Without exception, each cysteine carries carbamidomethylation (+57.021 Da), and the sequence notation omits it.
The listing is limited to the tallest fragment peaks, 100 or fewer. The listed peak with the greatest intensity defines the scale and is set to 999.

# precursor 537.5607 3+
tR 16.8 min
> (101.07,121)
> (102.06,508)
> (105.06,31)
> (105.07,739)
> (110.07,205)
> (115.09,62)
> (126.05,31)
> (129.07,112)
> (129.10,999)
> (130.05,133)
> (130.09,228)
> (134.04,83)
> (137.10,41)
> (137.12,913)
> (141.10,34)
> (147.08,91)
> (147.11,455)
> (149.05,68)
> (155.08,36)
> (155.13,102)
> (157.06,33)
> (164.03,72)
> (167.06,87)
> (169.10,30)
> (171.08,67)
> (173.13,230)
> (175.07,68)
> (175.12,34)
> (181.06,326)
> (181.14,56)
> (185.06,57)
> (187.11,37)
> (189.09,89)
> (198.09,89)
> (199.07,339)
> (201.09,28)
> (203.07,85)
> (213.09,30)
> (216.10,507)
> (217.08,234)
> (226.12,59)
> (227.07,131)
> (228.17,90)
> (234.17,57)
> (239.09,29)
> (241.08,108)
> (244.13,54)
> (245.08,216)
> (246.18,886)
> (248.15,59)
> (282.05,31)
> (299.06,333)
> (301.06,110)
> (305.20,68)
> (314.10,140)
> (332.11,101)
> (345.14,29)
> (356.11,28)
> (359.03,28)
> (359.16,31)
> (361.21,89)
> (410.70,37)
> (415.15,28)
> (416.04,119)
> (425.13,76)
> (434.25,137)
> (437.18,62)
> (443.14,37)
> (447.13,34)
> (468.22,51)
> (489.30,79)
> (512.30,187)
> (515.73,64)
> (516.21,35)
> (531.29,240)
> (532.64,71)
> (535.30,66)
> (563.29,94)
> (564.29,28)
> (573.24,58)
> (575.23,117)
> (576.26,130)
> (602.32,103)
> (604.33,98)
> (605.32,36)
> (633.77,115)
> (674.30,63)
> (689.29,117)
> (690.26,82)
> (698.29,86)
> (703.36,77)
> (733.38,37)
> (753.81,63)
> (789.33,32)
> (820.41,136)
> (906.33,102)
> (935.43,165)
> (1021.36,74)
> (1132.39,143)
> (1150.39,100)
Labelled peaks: 147.11 y1; 246.18 y2; 361.21 y3; 489.30 y4; 604.33 y5; 733.38 y6; 820.41 y7; 410.70 y7 2+; 935.43 y8; 468.22 y8 2+; 576.26 y10 2+; 633.77 y11 2+; 698.29 y12 2+; 216.10 b2; 345.14 b3; 129.10 y1-H2O; 130.09 y1-NH3; 228.17 y2-H2O; 689.29 y12-H2O 2+; 753.81 y13-NH3 2+; 198.09 b2-H2O; 199.07 b2-NH3; 443.14 b4-NH3; 314.10 int. EDS-H2O; 332.11 int. EDS; 359.16 int. DKD; 447.13 int. DSED; 101.07 imm(Q); 102.06 imm(E)
Assignment: SQEDSEDSEDKDVK
Probability: 0.99
Formula: C62H99N17O33
Monoisotopic mass: 1609.6591 Da
Mass error: +0.7 ppm
Matched intensity: 43%
Bond coverage: 11 of 13
Source protein: Nuclear ubiquitous casein and cyclin-dependent kinase substrate 1 (NUCKS1, Q9H1E3)
Neutral mass: 1609.660 Da
Order not fixed by the main ion series: S1-Q2, S5-E6

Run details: Source species: Homo sapiens. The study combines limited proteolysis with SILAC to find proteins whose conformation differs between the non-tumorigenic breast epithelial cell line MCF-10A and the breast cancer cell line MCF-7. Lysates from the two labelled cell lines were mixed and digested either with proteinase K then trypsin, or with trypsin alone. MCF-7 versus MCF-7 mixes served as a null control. Conditions of this sample: strain: MCF-7; material: cell lysate; method: SILAC, Q Exactive; silac pair: MCF-7 vs MCF-7 control. MS2 fragmentation method: HCD.